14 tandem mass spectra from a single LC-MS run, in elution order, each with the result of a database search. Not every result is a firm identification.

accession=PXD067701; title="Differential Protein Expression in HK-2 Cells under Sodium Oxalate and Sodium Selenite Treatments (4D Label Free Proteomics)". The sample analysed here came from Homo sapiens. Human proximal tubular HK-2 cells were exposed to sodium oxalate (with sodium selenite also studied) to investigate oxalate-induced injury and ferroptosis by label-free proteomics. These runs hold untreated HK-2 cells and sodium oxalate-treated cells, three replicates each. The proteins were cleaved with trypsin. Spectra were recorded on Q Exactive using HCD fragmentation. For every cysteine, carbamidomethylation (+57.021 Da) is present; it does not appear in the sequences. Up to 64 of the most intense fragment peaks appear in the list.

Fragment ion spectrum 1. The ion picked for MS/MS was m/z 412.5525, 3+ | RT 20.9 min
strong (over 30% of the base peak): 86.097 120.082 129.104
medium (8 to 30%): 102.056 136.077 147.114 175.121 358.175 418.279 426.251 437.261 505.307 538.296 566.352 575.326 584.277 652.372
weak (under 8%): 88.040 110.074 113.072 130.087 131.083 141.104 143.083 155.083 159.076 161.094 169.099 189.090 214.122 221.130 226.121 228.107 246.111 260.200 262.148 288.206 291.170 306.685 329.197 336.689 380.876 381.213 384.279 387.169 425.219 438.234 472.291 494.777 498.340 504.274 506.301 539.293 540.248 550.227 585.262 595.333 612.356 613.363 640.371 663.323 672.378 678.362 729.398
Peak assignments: y1 (147.114), y2 (260.200), y5 (505.307), y6 (652.372), b4 (358.175), b6 (584.277), y1-18 (129.104), y1-17 (130.087), b2-18 (226.121), a1 (88.040), internal-SSA (246.111), immonium L/I (86.097), immonium E (102.056), immonium F (120.082)
Candidates, best first: {"DKGGPEFSSALK": "85%"}
Measured neutral mass: 1234.636 Da

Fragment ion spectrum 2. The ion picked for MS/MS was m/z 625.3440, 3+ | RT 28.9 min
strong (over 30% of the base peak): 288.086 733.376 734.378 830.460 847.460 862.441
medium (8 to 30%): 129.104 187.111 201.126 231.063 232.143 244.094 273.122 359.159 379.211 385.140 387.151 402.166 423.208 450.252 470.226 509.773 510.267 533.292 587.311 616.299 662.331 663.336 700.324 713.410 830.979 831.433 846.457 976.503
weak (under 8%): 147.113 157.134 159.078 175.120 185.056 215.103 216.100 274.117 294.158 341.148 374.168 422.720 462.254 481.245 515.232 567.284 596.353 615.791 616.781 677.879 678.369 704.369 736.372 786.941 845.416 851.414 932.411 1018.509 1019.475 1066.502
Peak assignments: -
Candidates, best first: no reliable match
Measured neutral mass: 1873.010 Da

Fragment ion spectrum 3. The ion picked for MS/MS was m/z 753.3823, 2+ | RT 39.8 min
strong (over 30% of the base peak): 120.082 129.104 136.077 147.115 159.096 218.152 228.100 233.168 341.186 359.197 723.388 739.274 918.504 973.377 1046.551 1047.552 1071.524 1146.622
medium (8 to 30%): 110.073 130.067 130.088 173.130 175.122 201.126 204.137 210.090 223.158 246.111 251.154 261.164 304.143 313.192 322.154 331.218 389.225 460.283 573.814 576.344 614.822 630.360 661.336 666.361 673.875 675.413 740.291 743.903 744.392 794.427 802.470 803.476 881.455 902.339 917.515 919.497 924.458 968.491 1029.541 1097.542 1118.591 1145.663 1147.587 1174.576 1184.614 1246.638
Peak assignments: y1 (175.122), y8 (924.458), y9 (1071.524), y10 (1184.614), y11^2+ (661.336), b3 (322.154), b9 (968.491), b10 (1097.542), b3-18 (304.143), prec-18^2+ (744.392), immonium H (110.073), immonium F (120.082), immonium Y (136.077)
Candidates, best first: {"SPHIFALSDEAYR": "85%"}
From protein: Unconventional myosin-Ib (MYO1B, O43795); Species: Homo sapiens; Measured neutral mass: 1504.750 Da

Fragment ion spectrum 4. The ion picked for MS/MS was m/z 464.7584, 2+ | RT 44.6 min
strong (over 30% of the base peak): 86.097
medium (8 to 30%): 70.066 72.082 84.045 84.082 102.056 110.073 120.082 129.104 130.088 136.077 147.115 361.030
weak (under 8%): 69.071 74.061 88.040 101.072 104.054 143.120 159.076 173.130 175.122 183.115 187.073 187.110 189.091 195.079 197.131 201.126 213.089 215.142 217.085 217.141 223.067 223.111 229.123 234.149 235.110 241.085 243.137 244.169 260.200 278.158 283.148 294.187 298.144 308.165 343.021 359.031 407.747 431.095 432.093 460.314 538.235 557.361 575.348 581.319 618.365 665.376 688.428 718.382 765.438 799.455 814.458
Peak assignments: y1 (147.115), y2 (278.158), y5 (618.365), y6 (765.438), y1-18 (129.104), y1-17 (130.088), a2 (283.148), immonium V (72.082), immonium Q-17 (84.045), immonium K-17 (84.082), immonium L/I (86.097), immonium Q (101.072), immonium M (104.054), immonium F (120.082), immonium Y (136.077)
Candidates, best first: {"YFIQVMK": "40%"}
Measured neutral mass: 927.502 Da

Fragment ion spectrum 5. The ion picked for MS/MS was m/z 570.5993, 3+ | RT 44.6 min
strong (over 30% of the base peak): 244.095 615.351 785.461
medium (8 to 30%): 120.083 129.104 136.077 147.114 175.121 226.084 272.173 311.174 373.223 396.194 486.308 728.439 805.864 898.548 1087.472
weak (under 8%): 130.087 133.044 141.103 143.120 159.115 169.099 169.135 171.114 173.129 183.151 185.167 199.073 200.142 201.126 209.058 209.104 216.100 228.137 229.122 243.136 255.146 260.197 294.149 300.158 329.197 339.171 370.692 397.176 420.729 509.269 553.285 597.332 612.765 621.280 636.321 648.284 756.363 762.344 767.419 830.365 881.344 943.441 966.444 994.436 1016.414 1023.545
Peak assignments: y1 (175.121), y7 (1016.414), y8 (1087.472), y9^2+ (612.765), y10^2+ (648.284), y12^2+ (762.344), y13^2+ (805.864), b2-18 (169.099), b11-18^2+ (621.280), a2 (159.115), immonium F (120.083), immonium C(cam) (133.044)
Candidates, best first: {"VSIDAHAEECFFER": "90%"}
From protein: Transmembrane emp24 domain-containing protein 2 (TMED2, Q15363); Species: Homo sapiens; Measured neutral mass: 1708.776 Da

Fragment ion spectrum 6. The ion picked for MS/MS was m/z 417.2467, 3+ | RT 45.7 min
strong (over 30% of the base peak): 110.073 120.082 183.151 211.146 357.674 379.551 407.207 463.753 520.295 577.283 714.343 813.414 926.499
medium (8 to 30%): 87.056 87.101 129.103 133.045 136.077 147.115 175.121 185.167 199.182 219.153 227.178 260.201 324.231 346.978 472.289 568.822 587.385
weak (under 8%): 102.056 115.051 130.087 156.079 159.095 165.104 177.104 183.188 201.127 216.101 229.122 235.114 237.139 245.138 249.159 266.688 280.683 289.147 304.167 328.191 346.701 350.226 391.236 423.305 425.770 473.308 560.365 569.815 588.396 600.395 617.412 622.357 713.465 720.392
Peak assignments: y1 (175.121), y2 (304.167), y4 (577.283), y4^2+ (289.147), y5 (714.343), y5^2+ (357.674), y6 (813.414), y6^2+ (407.207), y7 (926.499), y7^2+ (463.753), y8^2+ (520.295), y9^2+ (568.822), y9^3+ (379.551), b2 (211.146), b3 (324.231), a2 (183.151), internal-IL-28 (199.182), internal-IL (227.178), internal-VH (237.139), internal-PILVH (560.365), internal-PILVHC (720.392), immonium E (102.056), immonium H (110.073), immonium C(cam) (133.045)
Candidates, best first: {"LPILVHCLER": "99%"}
From protein: Importin subunit alpha-3 (KPNA4, O00629); Species: Homo sapiens; Measured neutral mass: 1248.718 Da

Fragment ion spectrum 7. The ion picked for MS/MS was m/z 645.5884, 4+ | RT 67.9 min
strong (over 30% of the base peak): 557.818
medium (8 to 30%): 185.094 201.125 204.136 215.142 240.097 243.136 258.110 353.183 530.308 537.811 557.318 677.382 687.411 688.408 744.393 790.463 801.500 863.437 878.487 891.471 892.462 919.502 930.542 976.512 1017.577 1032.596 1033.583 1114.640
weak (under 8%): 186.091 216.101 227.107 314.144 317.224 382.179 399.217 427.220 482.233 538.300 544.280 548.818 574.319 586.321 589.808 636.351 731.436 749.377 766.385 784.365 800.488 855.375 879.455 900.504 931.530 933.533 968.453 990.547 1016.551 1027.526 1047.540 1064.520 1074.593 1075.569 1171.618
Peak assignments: -
Candidates, best first: none found
Measured neutral mass: 2578.324 Da

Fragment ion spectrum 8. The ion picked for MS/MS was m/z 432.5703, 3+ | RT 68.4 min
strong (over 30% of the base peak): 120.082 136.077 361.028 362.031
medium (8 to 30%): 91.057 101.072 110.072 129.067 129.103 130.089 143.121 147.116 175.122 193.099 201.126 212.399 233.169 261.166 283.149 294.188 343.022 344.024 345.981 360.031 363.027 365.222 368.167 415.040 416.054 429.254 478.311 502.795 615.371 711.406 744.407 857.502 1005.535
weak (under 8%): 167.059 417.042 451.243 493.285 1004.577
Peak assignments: y1 (147.116), y2 (294.188), y3 (365.222), y4 (478.311), y5 (615.371), y6 (744.407), y7 (857.502), y7^2+ (429.254), y8 (1004.577), y8^2+ (502.795), b2 (129.067), y1-18 (129.103), y1-17 (130.089), a2 (101.072), internal-GYF (368.167), internal-LEHL (493.285), immonium H (110.072), immonium F (120.082), immonium Y (136.077)
Candidates, best first: {"AGYFLEHLAFK": "99%"}
From protein: Cytochrome b-c1 complex subunit 1, mitochondrial (UQCRC1, P31930); Species: Homo sapiens; Measured neutral mass: 1294.689 Da

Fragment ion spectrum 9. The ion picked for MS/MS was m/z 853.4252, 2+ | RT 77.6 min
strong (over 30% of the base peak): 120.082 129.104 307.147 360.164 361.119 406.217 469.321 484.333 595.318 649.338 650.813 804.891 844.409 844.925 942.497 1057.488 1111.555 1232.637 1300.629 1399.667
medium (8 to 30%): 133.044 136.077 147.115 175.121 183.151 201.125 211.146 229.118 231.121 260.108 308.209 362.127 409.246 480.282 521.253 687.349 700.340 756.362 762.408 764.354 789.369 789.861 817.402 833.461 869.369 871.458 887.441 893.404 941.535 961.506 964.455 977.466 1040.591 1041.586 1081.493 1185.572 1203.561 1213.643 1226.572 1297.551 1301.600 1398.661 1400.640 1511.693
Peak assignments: y1 (147.115), y2 (307.147), y3 (406.217), y5 (649.338), y6 (764.354), y7 (893.404), y8 (964.455), y11 (1297.551), y13 (1511.693), y13^2+ (756.362), y14^2+ (804.891), b4 (409.246), b5 (480.282), b6 (595.318), b10 (1057.488), b11 (1185.572), b12 (1300.629), b12^2+ (650.813), b13 (1399.667), b13^2+ (700.340), y1-18 (129.104), prec-18^2+ (844.409), internal-PL-28 (183.151), internal-PL (211.146), internal-VC (260.108), immonium F (120.082), immonium C(cam) (133.044)
Candidates, best first: {"PPLTADFAEDKDVCK": "90%"}
From protein: Albumin (ALB, P02769); Species: Bos taurus; Measured neutral mass: 1704.836 Da

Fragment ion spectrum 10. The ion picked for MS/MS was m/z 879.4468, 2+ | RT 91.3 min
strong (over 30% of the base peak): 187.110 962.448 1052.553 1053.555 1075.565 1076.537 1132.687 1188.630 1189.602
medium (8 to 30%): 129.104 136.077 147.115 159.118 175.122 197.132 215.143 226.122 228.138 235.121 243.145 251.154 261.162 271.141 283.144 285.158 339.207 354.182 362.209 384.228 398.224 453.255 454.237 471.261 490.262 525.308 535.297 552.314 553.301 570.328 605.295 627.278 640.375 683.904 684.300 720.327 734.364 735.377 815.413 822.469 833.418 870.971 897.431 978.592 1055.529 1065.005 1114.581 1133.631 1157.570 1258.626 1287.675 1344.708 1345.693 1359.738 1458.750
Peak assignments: y1 (147.115), y6 (734.364), y7 (897.431), y9 (1157.570), y10 (1258.626), y14^2+ (815.413), y1-18 (129.104), b4-18 (283.144), b5-18 (354.182), immonium Y (136.077)
Candidates, best first: {"AGATAQTFIYPMEVMK": "85%"}
From protein: Mitochondrial adenyl nucleotide antiporter SLC25A24 (SLC25A24, Q6NUK1); Species: Homo sapiens; Measured neutral mass: 1756.879 Da

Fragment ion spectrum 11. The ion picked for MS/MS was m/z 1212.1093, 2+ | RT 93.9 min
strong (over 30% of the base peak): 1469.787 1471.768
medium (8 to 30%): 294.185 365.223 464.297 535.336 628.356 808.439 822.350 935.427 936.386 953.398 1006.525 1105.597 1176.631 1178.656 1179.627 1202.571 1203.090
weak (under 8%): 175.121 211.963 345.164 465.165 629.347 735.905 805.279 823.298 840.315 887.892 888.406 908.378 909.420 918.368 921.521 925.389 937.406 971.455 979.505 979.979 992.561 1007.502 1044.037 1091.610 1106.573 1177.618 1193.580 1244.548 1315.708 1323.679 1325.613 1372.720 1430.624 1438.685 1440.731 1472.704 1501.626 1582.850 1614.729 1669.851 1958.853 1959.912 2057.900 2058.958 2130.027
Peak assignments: y2 (294.185), y3 (365.223), y7 (808.439), y8 (921.521), y9 (992.561), y10 (1091.610), y11 (1178.656), y12 (1315.708), y13 (1372.720), y14 (1469.787), y15 (1582.850), y19^2+ (979.505), y20^2+ (1044.037), b4 (465.165), b8 (840.315), b9 (953.398), b14 (1430.624), b15 (1501.626), b16 (1614.729), b17^2+ (887.892), b19 (1958.853), b18-18^2+ (935.427), b19-17^2+ (971.455), a9 (925.389), prec-18^2+ (1202.571), prec-17^2+ (1203.090)
Candidates, best first: {"YGDESSNSLPGHSVALCLAVAFK with an M+1 precursor": "99%"}
From protein: Nuclear cap-binding protein subunit 1 (NCBP1, Q09161); Species: Homo sapiens; Measured neutral mass: 2422.204 Da (M+1 peak)

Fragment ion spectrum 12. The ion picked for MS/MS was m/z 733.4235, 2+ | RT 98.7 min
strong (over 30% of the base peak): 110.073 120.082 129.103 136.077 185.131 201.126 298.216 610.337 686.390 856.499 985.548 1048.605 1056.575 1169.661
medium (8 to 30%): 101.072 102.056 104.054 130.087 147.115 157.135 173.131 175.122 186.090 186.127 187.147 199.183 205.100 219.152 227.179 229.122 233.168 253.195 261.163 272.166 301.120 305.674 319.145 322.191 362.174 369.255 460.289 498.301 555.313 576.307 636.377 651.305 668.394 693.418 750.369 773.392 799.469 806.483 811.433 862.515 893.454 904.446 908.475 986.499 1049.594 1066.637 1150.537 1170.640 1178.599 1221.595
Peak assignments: y1 (175.122), y6 (636.377), y7 (693.418), y8 (806.483), y9^2+ (460.289), y10 (1066.637), b2 (186.090), b3 (301.120), b12 (1178.599), y10-17 (1049.594), immonium Q (101.072), immonium F (120.082)
Candidates, best first: {"GQDVFLIGPPGPLR": "75%"}
Measured neutral mass: 1464.832 Da

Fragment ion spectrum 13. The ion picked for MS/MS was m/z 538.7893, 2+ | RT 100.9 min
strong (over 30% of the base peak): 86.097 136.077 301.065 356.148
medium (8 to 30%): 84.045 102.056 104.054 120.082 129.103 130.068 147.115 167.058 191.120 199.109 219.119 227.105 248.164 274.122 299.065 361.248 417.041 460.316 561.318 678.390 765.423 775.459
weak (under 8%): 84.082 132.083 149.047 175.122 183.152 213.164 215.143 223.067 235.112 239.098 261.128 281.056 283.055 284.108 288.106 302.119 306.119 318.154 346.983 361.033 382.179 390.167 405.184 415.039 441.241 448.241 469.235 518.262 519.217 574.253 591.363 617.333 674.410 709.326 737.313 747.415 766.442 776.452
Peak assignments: y1 (175.122), y3 (448.241), y4 (561.318), y5 (674.410), y6 (775.459), b2 (302.119), b2-18 (284.108), a2 (274.122), immonium L/I (86.097)
Candidates, best first: {"DWTLLCLR": "75%"}
Measured neutral mass: 1075.564 Da

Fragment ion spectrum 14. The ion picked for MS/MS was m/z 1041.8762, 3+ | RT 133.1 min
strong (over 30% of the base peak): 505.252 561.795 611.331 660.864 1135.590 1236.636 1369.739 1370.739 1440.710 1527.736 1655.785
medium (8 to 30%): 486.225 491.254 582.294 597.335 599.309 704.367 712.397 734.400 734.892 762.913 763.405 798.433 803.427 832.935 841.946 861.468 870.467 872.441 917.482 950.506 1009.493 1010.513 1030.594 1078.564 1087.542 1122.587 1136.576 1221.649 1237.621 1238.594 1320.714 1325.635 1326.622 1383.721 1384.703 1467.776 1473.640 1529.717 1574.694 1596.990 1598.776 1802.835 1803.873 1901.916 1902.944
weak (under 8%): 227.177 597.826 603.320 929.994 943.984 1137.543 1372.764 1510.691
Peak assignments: y5 (603.320), y6 (704.367), y7 (803.427), y8 (950.506), y9 (1078.564), y10 (1135.590), y11 (1236.636), y13 (1440.710), y14 (1527.736), y15 (1598.776), y16 (1655.785), y17 (1802.835), y18 (1901.916), b12^2+ (734.892), b13^2+ (763.405), b20^2+ (1087.542), b24^2+ (1325.635), y14-17 (1510.691)
Candidates, best first: {"(carb)-ATEQRPFHLVVFGASGFTGQFVTEEVAR": "40%"}
Measured neutral mass: 3122.607 Da